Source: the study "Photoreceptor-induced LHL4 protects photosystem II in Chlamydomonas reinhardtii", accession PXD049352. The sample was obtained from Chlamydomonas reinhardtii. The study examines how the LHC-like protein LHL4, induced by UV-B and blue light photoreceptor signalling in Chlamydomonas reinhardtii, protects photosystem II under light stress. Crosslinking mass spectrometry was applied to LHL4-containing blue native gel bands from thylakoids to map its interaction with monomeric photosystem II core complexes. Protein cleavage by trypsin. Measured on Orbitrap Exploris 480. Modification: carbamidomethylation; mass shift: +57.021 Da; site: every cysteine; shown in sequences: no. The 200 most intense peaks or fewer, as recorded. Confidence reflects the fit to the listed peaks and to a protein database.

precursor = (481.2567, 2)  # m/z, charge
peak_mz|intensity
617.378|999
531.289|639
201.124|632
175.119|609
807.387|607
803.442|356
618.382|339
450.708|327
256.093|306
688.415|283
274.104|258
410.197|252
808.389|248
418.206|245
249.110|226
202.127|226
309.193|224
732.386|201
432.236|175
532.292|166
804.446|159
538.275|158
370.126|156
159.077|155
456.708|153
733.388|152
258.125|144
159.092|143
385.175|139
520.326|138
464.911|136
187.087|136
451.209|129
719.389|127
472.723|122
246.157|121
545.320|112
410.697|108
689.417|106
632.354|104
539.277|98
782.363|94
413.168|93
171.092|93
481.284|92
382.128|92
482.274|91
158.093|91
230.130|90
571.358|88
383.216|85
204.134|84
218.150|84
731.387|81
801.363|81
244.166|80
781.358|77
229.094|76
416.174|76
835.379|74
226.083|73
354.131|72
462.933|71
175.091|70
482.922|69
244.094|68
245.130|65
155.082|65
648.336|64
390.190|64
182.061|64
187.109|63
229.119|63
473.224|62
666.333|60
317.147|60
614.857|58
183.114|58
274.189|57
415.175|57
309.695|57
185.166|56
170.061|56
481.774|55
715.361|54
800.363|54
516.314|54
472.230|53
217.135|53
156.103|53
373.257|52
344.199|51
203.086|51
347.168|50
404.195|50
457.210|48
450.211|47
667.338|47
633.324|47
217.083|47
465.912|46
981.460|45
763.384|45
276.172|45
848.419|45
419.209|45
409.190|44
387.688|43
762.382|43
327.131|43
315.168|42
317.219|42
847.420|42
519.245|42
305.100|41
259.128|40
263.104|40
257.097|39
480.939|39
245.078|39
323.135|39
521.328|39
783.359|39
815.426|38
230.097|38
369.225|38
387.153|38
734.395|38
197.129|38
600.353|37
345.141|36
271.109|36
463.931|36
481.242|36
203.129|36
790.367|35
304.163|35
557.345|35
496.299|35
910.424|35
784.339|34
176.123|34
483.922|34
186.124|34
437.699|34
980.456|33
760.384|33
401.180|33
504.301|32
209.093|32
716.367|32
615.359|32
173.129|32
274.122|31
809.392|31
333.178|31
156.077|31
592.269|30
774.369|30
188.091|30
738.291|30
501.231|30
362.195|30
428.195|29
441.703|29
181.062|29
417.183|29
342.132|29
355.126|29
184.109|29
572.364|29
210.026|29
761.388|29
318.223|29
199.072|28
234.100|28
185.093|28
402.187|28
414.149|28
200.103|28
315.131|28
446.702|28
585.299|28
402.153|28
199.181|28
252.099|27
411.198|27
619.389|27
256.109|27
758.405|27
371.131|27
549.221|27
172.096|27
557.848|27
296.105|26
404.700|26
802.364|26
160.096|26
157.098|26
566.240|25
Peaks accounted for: 617.378 [y5+], 175.119 [y1+], 803.442 [y7+], 618.382 [y5+ iso1], 256.093 [b3-H2O+], 688.415 [y6+], 274.104 [b3+], 309.193 [y5++], 804.446 [y7+ iso1], 159.077 [b2+], 385.175 [int(TDAP)], 520.326 [y4+], 689.417 [y6+ iso1], 158.093 [y1-NH3+], 317.147 [a4+], 274.189 [y2+], 309.695 [y5++ iso1], 373.257 [y3+], 344.199 [int(PFV)], 327.131 [b4-H2O+], 257.097 [b3-H2O+ iso1], 521.328 [y4+ iso1], 600.353 [y5-NH3+], 345.141 [b4+], 176.123 [y1+ iso1], 619.389 [y5+ iso2]
Proposed peptides:
#1 GTDAPFVVR | 0.99
Modified residues: none
Calculated monoisotopic mass: 960.5029 Da
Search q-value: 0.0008
Order taken from the database: G1-T2
Apparently also in the isolation window: AWMAAQDQPHER, charge 3, m/z 480.55; its peaks: 258.125 [b2+], 304.163 [y2+], 538.275 [y4+], 666.333 [y5+], 781.358 [y6+], 980.456 [y8+]